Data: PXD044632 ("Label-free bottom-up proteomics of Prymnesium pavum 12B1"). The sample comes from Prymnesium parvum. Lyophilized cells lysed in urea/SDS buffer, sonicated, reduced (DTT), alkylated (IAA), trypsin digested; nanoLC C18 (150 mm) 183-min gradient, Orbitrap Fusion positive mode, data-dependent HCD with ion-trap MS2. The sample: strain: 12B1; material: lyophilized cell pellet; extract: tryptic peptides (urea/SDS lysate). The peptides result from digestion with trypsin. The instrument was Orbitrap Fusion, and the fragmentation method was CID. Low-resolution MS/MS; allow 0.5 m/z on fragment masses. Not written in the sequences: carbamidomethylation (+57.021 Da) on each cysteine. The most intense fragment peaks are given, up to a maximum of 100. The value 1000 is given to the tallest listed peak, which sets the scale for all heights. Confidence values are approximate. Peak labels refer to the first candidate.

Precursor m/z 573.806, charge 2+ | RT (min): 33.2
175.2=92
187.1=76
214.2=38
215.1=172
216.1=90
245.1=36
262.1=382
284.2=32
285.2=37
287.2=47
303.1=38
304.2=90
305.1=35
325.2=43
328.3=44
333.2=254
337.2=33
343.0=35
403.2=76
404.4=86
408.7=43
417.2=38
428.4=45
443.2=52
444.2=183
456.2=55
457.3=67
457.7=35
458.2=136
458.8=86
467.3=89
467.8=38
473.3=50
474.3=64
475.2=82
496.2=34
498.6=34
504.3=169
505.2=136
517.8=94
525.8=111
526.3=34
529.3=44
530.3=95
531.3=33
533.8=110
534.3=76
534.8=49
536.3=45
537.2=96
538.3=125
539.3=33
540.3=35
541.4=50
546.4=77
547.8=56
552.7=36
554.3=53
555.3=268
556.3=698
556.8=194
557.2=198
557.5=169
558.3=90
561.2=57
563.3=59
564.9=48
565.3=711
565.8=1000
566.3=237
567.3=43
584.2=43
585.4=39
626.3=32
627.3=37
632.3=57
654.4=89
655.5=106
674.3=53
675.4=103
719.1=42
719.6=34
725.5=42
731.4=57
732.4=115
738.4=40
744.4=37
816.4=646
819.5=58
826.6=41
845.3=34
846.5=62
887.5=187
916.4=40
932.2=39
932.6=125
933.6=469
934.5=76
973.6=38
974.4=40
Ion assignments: 175.2 [y1 +R]; 304.2 [y2 +E]; 403.2 [y3 +V]; 504.3 [y4 +T]; 674.3 [y6 +VA]; 731.4 [y7 +G]; 932.6 [y9 +SN]; 215.1 [b2 +LT]; 473.3 [b5 +SNG]; 744.4 [b8 +VAT]; 287.2 [y2-NH3]; 284.2 [b3-H2O]; 456.2 [b5-NH3]; 554.3 [b6-H2O]; 555.3 [b6-NH3]; 626.3 [b7-NH3]; 187.1 [a2]
Peptide call: LTSNGVATVER (prob. 0.99)
Modifications: none
Molecular formula: C47H83N15O18
Calculated mass: 1145.6041 Da
Matched intensity: 14%
Protein match: ABM domain-containing protein (AB1Y20_012201, A0AB34IP40)
Protein's organism: Prymnesium parvum
Stretches of unproven order: L1-T2, S3-N4, V6-A7